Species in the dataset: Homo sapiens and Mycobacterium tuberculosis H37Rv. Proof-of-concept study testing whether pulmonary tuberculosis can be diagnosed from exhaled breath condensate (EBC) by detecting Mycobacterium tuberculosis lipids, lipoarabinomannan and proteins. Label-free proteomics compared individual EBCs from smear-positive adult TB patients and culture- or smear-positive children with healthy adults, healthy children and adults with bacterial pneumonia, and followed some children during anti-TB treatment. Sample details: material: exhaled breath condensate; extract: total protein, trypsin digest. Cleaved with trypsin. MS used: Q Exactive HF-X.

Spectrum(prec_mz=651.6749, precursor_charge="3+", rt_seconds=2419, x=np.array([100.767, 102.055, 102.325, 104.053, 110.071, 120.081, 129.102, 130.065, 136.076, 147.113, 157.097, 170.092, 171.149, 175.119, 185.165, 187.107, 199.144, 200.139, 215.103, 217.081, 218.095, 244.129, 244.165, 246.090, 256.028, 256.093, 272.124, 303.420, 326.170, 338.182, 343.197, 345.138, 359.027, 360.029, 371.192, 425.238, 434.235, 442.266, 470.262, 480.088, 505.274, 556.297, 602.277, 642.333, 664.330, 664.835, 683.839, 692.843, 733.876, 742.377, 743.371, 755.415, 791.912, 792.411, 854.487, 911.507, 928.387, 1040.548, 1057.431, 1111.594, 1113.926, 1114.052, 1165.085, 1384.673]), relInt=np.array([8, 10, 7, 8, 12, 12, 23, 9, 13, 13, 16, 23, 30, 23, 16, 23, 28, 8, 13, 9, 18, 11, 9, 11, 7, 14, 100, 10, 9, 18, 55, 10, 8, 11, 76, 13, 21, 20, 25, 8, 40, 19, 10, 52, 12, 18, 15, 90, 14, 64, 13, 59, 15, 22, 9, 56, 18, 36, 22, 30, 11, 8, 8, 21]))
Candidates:
1. VGDVVVGSEAEGVLHAGTTR (0.99)
Elemental formula: C82H137N25O30
Precursor error: +3.4 ppm
Share of listed intensity explained: 75%
Measured neutral mass: 1952.003 Da
Order taken from the database: V1-G2, S8-E9, G17-T19
Assignments: imm(E) at 102.055, imm(H) at 110.071, a2 at 129.102, b2 at 157.097, int(VV-CO) at 171.149, y1 at 175.119, int(DV-CO) at 187.107, int(VV) at 199.144, int(DV) at 215.103, int(SE) at 217.081, a3 at 244.129, b3 at 272.124, a4 at 343.197, int(GSEA) at 345.138, b4 at 371.192, y4 at 434.235, a5 at 442.266, b5 at 470.262, y5 at 505.274, y11(2+) at 556.297, y6 at 642.333, y13(2+) at 664.330, y13(2+) iso1 at 664.835, y14-H2O(2+) at 683.839, y14(2+) at 692.843, y15(2+) at 742.377, y7 at 755.415, y16(2+) at 791.912, y16(2+) iso1 at 792.411, y8 at 854.487, y9 at 911.507, y10 at 1040.548, y11 at 1111.594, y14 at 1384.673